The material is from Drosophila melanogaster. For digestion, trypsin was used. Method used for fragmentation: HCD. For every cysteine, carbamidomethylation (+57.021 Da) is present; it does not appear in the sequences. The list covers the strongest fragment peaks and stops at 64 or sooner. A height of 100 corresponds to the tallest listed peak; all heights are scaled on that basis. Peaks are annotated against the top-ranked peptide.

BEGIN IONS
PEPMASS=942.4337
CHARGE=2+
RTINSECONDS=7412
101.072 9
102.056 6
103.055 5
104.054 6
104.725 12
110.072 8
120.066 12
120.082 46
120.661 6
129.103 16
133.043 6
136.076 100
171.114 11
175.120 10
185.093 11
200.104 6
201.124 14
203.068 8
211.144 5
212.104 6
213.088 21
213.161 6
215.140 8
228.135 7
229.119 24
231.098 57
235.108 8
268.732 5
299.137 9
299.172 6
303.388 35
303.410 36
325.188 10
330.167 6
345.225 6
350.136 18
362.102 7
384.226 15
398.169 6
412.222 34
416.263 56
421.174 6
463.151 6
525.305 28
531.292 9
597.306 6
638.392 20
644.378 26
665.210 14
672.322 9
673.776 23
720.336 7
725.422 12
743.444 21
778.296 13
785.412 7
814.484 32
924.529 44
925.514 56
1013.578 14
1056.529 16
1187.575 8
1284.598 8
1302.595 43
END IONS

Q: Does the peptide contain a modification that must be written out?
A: No, there is none to report.

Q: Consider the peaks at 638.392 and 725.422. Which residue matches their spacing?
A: The difference is 87.030, which corresponds to serine (S), residue mass 87.032.

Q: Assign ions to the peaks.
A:
ion	m/z
y1 +T	120.066
b2 +SP	185.093
b3 +N	299.137
b4 +I	412.222
b5 +I	525.305
b6 +L	638.392
b7 +S	725.422
b10 +DTD	1056.529
b11 +M	1187.575
b12 +D	1302.595
y1-H2O	102.056
y2-H2O	231.098
y3-H2O	330.167
b12-H2O	1284.598
a4	384.226
int(PNI)	325.188
int(DYA)	350.136
int(DMD)	362.102
int(DTDM)	463.151
Imm-M	104.054
Imm-Y	136.076

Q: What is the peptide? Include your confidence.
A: {"SPNIILSDTDMDYAVET": "secure"}

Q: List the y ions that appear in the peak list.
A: y1.

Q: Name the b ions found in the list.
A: b2, b3, b4, b5, b6, b7, b10, b11 and b12.